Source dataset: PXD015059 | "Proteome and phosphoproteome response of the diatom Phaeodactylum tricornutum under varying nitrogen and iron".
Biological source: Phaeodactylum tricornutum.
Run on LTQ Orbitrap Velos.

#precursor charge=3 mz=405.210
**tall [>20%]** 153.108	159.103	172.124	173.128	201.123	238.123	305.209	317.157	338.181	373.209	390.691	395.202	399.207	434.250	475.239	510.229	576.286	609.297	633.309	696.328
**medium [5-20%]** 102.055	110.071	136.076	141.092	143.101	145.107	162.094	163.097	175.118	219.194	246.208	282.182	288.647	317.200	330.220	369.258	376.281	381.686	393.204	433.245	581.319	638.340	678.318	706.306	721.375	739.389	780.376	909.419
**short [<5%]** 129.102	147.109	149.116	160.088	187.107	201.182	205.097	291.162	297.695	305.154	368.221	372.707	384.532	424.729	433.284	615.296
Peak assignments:
mz,ion
175.12,y1
338.18,y2
475.24,y3
238.12,y3^2+
576.29,y4
288.65,y4^2+
633.31,y5
317.16,y5^2+
780.38,y6
390.69,y6^2+
434.25,b1
581.32,b2
638.34,b3
739.39,b4
615.30,y5-18
381.69,y6-18^2+
721.38,b4-18
399.21,precursor-18^3+
205.10,internal FG
102.06,immonium E
110.07,immonium H
136.08,immonium Y
305.21,intact tag
Proposed sequence: (itraq8)-EFGTHYR (confidence 0.99)
Mods: an iTRAQ 8-plex tag on the N-terminus | Formula: C48[13C]7H80N15[15N]O15 | Monoisotopic mass: 1212.6194 Da | Neutral mass: 1212.608 Da